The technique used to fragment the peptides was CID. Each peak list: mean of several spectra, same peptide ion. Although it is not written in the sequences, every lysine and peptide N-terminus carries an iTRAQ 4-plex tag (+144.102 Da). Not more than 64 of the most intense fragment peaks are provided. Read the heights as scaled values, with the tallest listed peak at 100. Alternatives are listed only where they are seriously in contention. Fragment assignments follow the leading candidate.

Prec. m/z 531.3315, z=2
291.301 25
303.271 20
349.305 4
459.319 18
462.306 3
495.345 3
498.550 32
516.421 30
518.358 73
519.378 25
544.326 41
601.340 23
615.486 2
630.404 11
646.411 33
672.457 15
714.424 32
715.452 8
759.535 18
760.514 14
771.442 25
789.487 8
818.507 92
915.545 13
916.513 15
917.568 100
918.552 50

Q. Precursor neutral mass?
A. Taking the proton mass 1.00728 off the m/z and then multiplying by 2 gives 1060.648 Da.

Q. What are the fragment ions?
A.
518.358  y4
544.326  b4
601.340  b5
646.411  y5
714.424  b6
771.442  b7

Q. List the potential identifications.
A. SAIQGIGK
Assignment confidence: secure

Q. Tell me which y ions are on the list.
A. y4 and y5.